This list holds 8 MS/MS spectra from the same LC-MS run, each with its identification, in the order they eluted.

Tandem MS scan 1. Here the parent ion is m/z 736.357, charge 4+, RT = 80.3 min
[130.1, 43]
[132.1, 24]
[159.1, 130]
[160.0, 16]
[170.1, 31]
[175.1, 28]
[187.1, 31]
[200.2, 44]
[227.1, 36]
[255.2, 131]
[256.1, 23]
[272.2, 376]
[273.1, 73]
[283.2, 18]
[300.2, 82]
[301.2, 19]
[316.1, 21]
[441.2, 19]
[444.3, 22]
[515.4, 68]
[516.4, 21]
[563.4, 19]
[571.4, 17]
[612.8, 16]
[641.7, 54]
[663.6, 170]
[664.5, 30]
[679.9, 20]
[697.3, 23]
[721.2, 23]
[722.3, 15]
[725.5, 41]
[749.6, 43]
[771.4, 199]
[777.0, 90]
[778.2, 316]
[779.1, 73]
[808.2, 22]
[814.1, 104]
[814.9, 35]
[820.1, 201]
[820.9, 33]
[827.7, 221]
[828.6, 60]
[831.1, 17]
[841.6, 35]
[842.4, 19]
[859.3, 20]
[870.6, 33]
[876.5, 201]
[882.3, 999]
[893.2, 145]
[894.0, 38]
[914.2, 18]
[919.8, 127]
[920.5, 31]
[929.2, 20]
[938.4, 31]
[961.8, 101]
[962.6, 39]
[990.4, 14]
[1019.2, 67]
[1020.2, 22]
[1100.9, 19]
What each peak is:
m/z 175.1: y1
m/z 187.1: y3^2+
m/z 444.3: y4
m/z 515.4: y5
m/z 841.6: y9
m/z 663.6: y13^2+
m/z 721.2: y14^2+
m/z 749.6: y15^2+
m/z 778.2: y16^2+
m/z 827.7: y17^2+
m/z 893.2: y18^2+
m/z 961.8: y19^2+
m/z 1019.2: y20^2+
m/z 777.0: y22^3+
m/z 820.1: y23^3+
m/z 919.8: y25^3+
m/z 300.2: b2
m/z 272.2: a2
m/z 814.1: y23-H2O^3+ or y23-NH3^3+
m/z 159.1: imm(W)
m/z 516.4: y5 13C
m/z 842.4: y9 13C
Suggested sequence: WIWEQYDHMVGGDTVQRPGGDAAVVR
Probability: 0.99
Mods: none
Theoretical neutral mass: 2941.3930 Da
Matched intensity: 48%
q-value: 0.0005
Neutral mass: 2941.399 Da

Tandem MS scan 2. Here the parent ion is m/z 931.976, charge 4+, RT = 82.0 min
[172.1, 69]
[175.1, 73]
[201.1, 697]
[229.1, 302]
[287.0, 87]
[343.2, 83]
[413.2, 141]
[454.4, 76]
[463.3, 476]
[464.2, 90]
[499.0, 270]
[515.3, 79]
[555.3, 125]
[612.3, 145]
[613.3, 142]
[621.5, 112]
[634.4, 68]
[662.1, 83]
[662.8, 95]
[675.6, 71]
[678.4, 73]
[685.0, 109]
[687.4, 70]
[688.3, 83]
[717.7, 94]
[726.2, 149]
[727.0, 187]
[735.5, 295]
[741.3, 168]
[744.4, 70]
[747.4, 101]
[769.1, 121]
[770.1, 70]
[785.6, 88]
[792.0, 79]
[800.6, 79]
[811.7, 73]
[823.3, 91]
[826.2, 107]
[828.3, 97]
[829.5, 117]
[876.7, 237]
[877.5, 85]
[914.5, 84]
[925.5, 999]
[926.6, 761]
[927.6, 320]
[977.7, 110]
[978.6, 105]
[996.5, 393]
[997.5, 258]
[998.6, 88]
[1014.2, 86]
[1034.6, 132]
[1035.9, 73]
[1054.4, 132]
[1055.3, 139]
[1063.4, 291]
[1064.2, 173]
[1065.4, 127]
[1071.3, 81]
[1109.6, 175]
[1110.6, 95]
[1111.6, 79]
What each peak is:
m/z 175.1: y1
m/z 413.2: y3
m/z 741.3: y6
m/z 828.3: y7
m/z 925.5: y8
m/z 463.3: y8^2+
m/z 996.5: y9
m/z 499.0: y9^2+
m/z 1109.6: y10
m/z 769.1: y15^2+
m/z 826.2: y16^2+
m/z 977.7: y19^2+
m/z 1034.6: y20^2+
m/z 1063.4: y21^2+
m/z 229.1: b2
m/z 343.2: b3
m/z 172.1: b3^2+
m/z 515.3: b5
m/z 687.4: b7
m/z 744.4: b14^2+
m/z 829.5: b16^2+
m/z 201.1: a2
m/z 926.6: y8 13C
m/z 997.5: y9 13C
m/z 1110.6: y10 13C
Suggested sequence: DLNGDGDLLDRTTTIGNTTTNGGVTLLAPSQTVTHR
Probability: 0.99
Mods: none
Theoretical neutral mass: 3723.8664 Da
Matched intensity: 58%
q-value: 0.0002
Neutral mass: 3723.875 Da

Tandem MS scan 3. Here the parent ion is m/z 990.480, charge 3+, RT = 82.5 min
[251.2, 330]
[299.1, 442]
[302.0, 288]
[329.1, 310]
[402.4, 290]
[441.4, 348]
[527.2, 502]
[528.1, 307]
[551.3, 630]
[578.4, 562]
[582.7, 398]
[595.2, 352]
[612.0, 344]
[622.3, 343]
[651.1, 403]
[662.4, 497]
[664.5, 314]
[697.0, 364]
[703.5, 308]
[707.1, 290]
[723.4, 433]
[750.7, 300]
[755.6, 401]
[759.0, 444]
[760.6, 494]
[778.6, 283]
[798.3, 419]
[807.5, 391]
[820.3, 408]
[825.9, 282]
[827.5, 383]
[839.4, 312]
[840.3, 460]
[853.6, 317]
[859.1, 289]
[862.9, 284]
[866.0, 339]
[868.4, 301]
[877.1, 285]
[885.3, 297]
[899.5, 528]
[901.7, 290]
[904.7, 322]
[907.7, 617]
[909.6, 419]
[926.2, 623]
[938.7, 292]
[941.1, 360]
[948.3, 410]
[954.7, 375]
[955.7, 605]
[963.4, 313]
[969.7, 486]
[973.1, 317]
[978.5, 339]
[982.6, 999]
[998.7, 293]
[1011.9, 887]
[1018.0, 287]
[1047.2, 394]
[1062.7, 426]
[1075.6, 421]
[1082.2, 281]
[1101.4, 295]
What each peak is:
m/z 551.3: y5
m/z 622.3: y6
m/z 1062.7: y11
m/z 697.0: y14^2+
m/z 862.9: y17^2+
m/z 1011.9: y20^2+
m/z 1075.6: y21^2+
m/z 302.0: b3
m/z 707.1: b6
m/z 820.3: b7
m/z 948.3: b8
m/z 885.3: b25^3+
m/z 299.1: y3-H2O
m/z 1101.4: b20-H2O^2+
m/z 954.7: b17^2+ or y19^2+
Suggested sequence: MGIQNYIQLNAMAENDTPKSGAAPHLQG
Probability: 0.90
Mods: none
Theoretical neutral mass: 2968.4171 Da
Matched intensity: 24%
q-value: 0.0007
Neutral mass: 2968.418 Da

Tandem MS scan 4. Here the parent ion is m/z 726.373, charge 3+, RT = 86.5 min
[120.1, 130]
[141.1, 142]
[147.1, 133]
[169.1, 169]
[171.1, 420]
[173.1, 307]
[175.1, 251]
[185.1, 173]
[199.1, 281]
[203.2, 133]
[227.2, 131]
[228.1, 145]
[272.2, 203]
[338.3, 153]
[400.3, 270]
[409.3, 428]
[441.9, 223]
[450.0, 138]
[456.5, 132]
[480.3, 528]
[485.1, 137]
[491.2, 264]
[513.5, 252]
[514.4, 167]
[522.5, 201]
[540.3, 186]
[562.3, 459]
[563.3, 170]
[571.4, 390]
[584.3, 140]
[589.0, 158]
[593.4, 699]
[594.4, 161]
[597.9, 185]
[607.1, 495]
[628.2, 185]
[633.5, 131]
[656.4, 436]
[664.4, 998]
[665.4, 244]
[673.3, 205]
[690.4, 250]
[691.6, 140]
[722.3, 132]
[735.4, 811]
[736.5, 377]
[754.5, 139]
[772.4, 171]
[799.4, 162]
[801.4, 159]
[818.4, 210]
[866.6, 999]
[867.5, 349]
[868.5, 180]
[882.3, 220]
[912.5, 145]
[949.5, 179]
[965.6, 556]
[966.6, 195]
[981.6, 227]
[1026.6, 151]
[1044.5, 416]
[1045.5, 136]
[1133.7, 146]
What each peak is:
m/z 175.1: y1
m/z 338.3: y2
m/z 409.3: y3
m/z 480.3: y4
m/z 593.4: y5
m/z 664.4: y6
m/z 735.4: y7
m/z 866.6: y8
m/z 965.6: y9
m/z 1133.7: y11
m/z 173.1: b2
m/z 272.2: b3
m/z 400.3: b4
m/z 673.3: b7
m/z 772.4: b8
m/z 1044.5: b11
m/z 571.4: b12^2+
m/z 607.1: b13^2+
m/z 656.4: b14^2+
m/z 540.3: b6-H2O
m/z 912.5: b10-H2O
m/z 562.3: b12-H2O^2+
m/z 597.9: b13-H2O^2+
m/z 594.4: y5 13C
m/z 665.4: y6 13C
m/z 736.5: y7 13C
m/z 867.5: y8 13C
m/z 966.6: y9 13C
m/z 1045.5: b11 13C
Suggested sequence: TAVQGTDVGTNPAVMAAIAAYR
Probability: 0.99
Mods: none
Theoretical neutral mass: 2176.0947 Da
Matched intensity: 63%
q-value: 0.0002
Neutral mass: 2176.097 Da

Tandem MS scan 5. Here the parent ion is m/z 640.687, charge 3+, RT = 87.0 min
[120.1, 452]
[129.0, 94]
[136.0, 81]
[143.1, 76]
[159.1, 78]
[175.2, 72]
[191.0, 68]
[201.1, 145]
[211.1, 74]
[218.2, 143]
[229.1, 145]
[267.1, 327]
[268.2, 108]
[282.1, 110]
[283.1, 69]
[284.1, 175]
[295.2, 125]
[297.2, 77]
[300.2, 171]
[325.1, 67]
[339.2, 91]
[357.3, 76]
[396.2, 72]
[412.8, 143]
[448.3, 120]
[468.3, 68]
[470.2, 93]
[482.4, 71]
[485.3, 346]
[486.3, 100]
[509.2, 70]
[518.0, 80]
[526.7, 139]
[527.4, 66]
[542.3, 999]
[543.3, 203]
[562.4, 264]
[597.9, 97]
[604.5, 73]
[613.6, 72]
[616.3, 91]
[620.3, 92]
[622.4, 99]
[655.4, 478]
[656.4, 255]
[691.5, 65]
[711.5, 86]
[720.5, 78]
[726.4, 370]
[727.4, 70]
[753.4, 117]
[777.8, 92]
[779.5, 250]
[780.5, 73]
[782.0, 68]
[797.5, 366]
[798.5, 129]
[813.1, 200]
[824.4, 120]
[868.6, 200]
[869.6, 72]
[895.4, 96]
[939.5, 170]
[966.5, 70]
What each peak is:
m/z 218.2: y2
m/z 485.3: y5
m/z 542.3: y6
m/z 655.4: y7
m/z 726.4: y8
m/z 797.5: y9
m/z 868.6: y10
m/z 229.1: b2
m/z 300.2: b3
m/z 753.4: b8
m/z 824.4: b9
m/z 412.8: b9^2+
m/z 939.5: b10
m/z 470.2: b10^2+
m/z 526.7: b11^2+
m/z 562.4: b12^2+
m/z 597.9: b13^2+
m/z 129.0: y1-H2O
m/z 468.3: y5-NH3
m/z 779.5: y9-H2O
m/z 211.1: b2-H2O
m/z 282.1: b3-H2O
m/z 201.1: a2 or y2-NH3
m/z 486.3: y5 13C
m/z 543.3: y6 13C
m/z 727.4: y8 13C
m/z 798.5: y9 13C
m/z 869.6: y10 13C
Suggested sequence: EVAPGTTPADIAAAIGPGLAK
Probability: 0.99
Mods: none
Theoretical neutral mass: 1919.0364 Da
Matched intensity: 59%
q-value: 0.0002
Neutral mass: 1919.039 Da

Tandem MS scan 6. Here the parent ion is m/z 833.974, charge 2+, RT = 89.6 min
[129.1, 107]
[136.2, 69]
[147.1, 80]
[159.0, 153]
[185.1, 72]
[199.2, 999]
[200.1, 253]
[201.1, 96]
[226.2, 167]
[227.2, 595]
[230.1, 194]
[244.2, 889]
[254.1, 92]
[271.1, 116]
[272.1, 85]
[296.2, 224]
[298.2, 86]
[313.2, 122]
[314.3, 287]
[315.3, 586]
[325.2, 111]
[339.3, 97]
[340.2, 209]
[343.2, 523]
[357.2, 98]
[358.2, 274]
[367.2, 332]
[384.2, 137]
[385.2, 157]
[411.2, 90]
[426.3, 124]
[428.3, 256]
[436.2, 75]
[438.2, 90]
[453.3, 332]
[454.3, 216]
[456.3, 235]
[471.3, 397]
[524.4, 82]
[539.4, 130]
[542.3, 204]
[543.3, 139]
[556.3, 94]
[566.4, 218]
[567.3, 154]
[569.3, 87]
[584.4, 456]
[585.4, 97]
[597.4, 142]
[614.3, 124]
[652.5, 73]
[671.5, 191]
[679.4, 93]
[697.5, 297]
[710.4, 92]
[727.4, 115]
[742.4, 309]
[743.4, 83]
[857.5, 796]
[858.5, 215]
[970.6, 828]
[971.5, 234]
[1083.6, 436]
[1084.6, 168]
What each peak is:
m/z 147.1: y1
m/z 244.2: y2
m/z 315.3: y3
m/z 428.3: y4
m/z 542.3: y5
m/z 671.5: y6
m/z 742.4: y7
m/z 857.5: y8
m/z 970.6: y9
m/z 1083.6: y10
m/z 227.2: b2
m/z 314.3: b3
m/z 385.2: b4
m/z 456.3: b5
m/z 584.4: b6
m/z 697.5: b7
m/z 129.1: y1-H2O
m/z 226.2: y2-H2O
m/z 298.2: y3-NH3
m/z 524.4: y5-H2O
m/z 296.2: b3-H2O
m/z 367.2: b4-H2O
m/z 438.2: b5-H2O
m/z 566.4: b6-H2O
m/z 679.4: b7-H2O
m/z 199.2: a2
m/z 556.3: a6
m/z 585.4: b6 13C
m/z 743.4: y7 13C
m/z 858.5: y8 13C
m/z 971.5: y9 13C
m/z 1084.6: y10 13C
Suggested sequence: IISAAQLIDAENLAPK
Probability: 0.99
Mods: none
Theoretical neutral mass: 1665.9301 Da
Matched intensity: 66%
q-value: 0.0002
Neutral mass: 1665.933 Da

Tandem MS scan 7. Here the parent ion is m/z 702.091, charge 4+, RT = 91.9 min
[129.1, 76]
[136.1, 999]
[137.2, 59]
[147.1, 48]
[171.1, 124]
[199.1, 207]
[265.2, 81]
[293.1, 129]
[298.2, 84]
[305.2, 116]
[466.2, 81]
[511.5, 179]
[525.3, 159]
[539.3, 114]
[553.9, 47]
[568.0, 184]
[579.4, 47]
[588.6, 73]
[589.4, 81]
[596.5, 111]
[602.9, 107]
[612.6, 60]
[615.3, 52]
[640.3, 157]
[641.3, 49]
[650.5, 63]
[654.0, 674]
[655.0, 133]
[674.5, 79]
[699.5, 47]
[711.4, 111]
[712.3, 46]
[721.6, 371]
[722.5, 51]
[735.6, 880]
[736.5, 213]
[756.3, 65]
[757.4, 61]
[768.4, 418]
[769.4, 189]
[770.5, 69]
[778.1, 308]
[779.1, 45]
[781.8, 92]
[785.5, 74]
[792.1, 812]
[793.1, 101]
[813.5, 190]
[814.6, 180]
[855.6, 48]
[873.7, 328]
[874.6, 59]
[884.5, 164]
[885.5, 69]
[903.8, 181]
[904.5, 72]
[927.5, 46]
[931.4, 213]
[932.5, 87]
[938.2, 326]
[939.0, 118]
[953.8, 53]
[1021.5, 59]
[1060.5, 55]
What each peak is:
m/z 147.1: y1
m/z 305.2: y3
m/z 525.3: y5
m/z 640.3: y6
m/z 711.4: y7
m/z 768.4: y8
m/z 931.4: y9
m/z 466.2: y9^2+
m/z 615.3: b5
m/z 785.5: b7
m/z 884.5: b8
m/z 1021.5: b9
m/z 511.5: b9^2+
m/z 568.0: b10^2+
m/z 596.5: b11^2+
m/z 654.0: b12^2+
m/z 735.6: b13^2+
m/z 792.1: b14^2+
m/z 873.7: b15^2+
m/z 938.2: b16^2+
m/z 129.1: y1-H2O
m/z 136.1: imm(Y)
m/z 641.3: y6 13C
m/z 712.3: y7 13C
m/z 769.4: y8 13C
m/z 885.5: b8 13C
m/z 932.5: y9 13C
Suggested sequence: TERLDAVVHLGDYIYEYGADGYGTK
Probability: 0.99
Mods: none
Theoretical neutral mass: 2804.3293 Da
Matched intensity: 63%
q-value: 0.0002
Neutral mass: 2804.335 Da

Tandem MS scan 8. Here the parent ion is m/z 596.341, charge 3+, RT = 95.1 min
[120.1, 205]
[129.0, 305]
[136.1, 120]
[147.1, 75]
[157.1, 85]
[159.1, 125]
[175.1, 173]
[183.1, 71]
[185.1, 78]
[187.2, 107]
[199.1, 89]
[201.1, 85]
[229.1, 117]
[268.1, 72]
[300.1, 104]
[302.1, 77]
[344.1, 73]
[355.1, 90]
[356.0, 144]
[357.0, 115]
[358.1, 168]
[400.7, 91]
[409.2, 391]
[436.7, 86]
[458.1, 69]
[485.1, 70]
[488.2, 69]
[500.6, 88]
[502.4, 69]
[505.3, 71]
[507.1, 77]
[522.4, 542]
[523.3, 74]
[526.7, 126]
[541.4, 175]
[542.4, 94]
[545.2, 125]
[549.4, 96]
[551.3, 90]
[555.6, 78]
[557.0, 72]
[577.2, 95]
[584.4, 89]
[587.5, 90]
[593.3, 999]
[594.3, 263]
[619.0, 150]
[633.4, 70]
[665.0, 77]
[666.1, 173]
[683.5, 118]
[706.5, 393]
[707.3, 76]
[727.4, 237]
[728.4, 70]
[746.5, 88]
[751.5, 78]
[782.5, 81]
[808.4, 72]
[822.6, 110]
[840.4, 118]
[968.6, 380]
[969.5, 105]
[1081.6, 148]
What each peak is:
m/z 175.1: y1
m/z 409.2: y3
m/z 522.4: y4
m/z 593.3: y5
m/z 706.5: y6
m/z 782.5: b8
m/z 968.6: b10
m/z 485.1: b10^2+
m/z 1081.6: b11
m/z 541.4: b11^2+
m/z 633.4: b13^2+
m/z 157.1: y1-H2O
m/z 229.1: y2-NH3
m/z 505.3: y4-NH3
m/z 587.5: y11-H2O^2+
m/z 136.1: imm(Y)
m/z 523.3: y4 13C
m/z 594.3: y5 13C
m/z 707.3: y6 13C
m/z 969.5: b10 13C
Suggested sequence: KLPGLSADADLLALYAR
Probability: 0.90
Mods: none
Theoretical neutral mass: 1785.9989 Da
Matched intensity: 49%
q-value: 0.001
Neutral mass: 1786.001 Da

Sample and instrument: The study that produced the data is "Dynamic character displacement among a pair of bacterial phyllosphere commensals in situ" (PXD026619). Species listed for the study: Rhizobium sp. Leaf68 and Sphingomonas sp. Leaf257. Protein digestion was performed with trypsin. The measurements used Orbitrap Fusion as the mass spectrometer and HCD for fragmentation. Fragments were measured at unit resolution, so match them within 0.5 m/z.